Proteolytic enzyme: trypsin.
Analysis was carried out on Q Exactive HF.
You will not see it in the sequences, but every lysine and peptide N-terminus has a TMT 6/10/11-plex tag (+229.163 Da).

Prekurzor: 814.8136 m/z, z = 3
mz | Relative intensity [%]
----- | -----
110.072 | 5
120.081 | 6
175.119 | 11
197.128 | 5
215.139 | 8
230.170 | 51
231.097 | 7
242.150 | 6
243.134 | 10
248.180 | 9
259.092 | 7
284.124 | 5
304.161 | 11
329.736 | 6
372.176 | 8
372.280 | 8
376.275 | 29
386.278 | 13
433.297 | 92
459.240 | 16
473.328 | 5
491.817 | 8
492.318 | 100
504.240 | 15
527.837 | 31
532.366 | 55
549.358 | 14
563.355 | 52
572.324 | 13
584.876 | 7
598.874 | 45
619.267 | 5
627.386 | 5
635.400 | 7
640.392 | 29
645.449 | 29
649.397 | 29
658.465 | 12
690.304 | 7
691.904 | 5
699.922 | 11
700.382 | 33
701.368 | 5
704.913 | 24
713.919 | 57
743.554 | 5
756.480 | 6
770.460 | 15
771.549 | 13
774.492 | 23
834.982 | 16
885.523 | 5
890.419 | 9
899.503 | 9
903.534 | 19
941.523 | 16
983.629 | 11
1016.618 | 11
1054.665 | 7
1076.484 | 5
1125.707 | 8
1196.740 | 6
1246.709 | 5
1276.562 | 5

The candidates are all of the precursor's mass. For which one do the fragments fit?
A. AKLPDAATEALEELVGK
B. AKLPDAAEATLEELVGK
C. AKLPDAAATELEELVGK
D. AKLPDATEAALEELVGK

Answer: C, AKLPDAAATELEELVGK. How many b and y ions match? 21 for A, 21 for B, 25 for C and 19 for D.

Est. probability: 99%
Identified fragments: 376.275 [y1], 433.297 [y2], 532.366 [y3], 645.449 [y4], 774.492 [y5], 903.534 [y6], 1016.618 [y7], 1246.709 [y9], 658.465 [b2], 329.736 [b2 2+], 771.549 [b3], 386.278 [b3 2+], 983.629 [b5], 492.318 [b5 2+], 1054.665 [b6], 527.837 [b6 2+], 1125.707 [b7], 563.355 [b7 2+], 1196.740 [b8], 598.874 [b8 2+], 649.397 [b9 2+], 713.919 [b10 2+], 770.460 [b11 2+], 834.982 [b12 2+], 899.503 [b13 2+], 756.480 [y5-H2O], 885.523 [y6-H2O], 640.392 [b9-H2O 2+], 704.913 [b10-H2O 2+], 743.554 [a3], 215.139 [int EL-CO], 231.097 [int TE], 243.134 [int EL], 259.092 [int EE], 284.124 [int PDA], 372.176 [int ELE], 230.170 [intact tag]
Likely also present: NDLQLQVQAEADSLADAEER/3 at m/z 815.40, with 175.119 [y1], 304.161 [y2], 459.240 [b2], 504.240 [y4], 572.324 [b3], 619.267 [y5], 690.304 [y6], 700.382 [b4], 890.419 [y8], 941.523 [b6], 1076.484 [y10], 1276.562 [y12]